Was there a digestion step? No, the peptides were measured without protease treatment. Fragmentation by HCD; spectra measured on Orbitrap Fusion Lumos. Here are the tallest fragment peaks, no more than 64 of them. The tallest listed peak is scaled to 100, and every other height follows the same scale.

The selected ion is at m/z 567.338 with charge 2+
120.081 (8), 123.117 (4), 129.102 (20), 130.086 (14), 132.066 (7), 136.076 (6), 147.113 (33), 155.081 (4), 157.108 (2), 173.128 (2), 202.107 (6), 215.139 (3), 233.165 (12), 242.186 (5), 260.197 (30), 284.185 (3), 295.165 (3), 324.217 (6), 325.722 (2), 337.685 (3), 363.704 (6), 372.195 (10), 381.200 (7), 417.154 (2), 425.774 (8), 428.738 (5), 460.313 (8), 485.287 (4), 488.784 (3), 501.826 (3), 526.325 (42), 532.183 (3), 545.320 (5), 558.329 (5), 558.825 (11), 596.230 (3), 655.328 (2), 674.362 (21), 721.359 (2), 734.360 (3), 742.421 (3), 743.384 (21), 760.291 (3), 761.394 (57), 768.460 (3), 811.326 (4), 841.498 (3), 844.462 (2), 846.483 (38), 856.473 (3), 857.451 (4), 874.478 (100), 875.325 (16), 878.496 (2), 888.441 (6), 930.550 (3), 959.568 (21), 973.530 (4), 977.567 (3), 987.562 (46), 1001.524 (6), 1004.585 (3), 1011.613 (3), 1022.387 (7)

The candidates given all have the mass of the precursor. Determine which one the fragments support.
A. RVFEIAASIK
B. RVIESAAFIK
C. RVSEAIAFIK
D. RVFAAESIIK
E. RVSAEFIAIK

The peptide is RVFAAESIIK (D). b and y ions matched: 6 for A, 6 for B, 6 for C, 12 for D and 6 for E.

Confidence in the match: almost certain
Marked peaks: 120.08: F immonium, 129.10: y1-H2O, 130.09: y1-NH3, 147.11: y1, 242.19: y2-H2O, 260.20: y2, 337.69: b6++, 372.20: b7-H2O++, 381.20: b7++, 428.74: b8-H2O++, 460.31: y4, 545.32: b5, 558.33: precursor-H2O++, 558.83: precursor-NH3++, 674.36: b6, 743.38: b7-H2O, 761.39: b7, 846.48: a8, 856.47: b8-H2O, 857.45: b8-NH3, 874.48: b8, 878.50: y8, 959.57: a9, 977.57: y9, 987.56: b9
Likely also present: LFDDIDHNM[+15.9949], charge 2, m/z 568.24; its peaks: 417.15: y3, 532.18: y4, 760.29: y6, 875.33: y7, 1022.39: y8